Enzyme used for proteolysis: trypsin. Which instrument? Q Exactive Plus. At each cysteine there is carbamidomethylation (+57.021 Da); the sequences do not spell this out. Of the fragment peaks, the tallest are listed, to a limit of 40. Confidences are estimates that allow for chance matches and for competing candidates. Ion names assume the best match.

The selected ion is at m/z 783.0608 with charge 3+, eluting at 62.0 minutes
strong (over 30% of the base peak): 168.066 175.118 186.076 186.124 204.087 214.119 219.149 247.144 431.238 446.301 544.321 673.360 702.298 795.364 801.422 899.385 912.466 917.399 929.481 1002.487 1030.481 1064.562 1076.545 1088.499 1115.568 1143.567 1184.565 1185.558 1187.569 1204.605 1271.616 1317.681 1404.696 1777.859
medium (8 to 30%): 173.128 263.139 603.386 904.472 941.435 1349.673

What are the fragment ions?
175.12 [y1], 431.24 [y3], 544.32 [y4], 673.36 [y5], 702.30 [b6], 801.42 [y6], 899.39 [b8-H2O], 912.47 [y7-NH3], 917.40 [b8], 929.48 [y7], 1002.49 [a9], 1030.48 [b9], 1076.55 [y8], 1115.57 [a10], 1143.57 [b10], 1187.57 [y9-NH3], 1204.61 [y9], 1271.62 [b11], 1317.68 [y10]

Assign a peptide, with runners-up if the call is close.
SREEAEQSIIQFQQEIQQR (confident)

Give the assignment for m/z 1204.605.
That's y9 at m/z 1204.605, in other words the last 9 residues (QFQQEIQQR), charge 1+.

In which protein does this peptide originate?
Cilia- and flagella-associated protein 58 central coiled coil domain-containing protein (JEQ12_011649, A0A836CSM5), residues 196 to 214 (not unique: other genes encoding it, 1).

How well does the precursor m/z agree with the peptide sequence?
That is an error of +1.8 ppm, since the calculated m/z is 783.0594.